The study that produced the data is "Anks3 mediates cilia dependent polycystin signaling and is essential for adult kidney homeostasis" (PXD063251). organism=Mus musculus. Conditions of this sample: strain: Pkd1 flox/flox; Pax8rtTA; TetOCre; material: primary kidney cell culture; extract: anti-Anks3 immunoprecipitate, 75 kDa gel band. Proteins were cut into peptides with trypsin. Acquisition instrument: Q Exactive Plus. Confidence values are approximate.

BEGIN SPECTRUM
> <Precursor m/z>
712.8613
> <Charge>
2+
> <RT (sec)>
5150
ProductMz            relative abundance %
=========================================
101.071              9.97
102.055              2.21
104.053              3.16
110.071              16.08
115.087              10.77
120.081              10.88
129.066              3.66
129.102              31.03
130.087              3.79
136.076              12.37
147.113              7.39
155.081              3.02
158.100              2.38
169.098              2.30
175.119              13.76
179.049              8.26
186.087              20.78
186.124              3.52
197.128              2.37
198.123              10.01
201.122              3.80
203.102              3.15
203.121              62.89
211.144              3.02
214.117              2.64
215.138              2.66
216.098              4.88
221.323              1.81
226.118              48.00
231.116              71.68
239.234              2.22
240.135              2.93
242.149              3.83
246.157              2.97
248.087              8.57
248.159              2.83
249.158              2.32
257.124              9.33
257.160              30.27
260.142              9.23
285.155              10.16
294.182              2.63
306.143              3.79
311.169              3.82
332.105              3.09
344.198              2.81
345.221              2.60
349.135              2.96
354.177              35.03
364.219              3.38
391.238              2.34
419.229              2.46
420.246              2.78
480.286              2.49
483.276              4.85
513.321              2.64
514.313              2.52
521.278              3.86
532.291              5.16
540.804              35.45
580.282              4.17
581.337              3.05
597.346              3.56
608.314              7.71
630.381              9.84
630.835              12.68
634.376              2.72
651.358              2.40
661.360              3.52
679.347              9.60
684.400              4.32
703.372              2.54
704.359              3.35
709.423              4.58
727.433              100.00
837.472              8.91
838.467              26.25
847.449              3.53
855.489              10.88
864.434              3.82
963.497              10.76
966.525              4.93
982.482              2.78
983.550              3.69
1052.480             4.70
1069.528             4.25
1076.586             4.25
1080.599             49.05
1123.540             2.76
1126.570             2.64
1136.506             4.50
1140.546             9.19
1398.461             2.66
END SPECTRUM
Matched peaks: 248.09 is y2, 349.14 is y3, 982.48 is y9, 1069.53 is y10, 1140.55 is y11, 129.07 is b2, 186.09 is b3, 285.16 is b4, 864.43 is b10, 963.50 is b11, 1076.59 is b12, 332.11 is y3-NH3, 1052.48 is y10-NH3, 1123.54 is y11-NH3, 101.07 is a2, 257.16 is a4, 110.07 is imm(H)
First choice: AGGVASGLNHVLTND
ID confidence: 80%
Next best: none found
Measured neutral mass: 1423.708 Da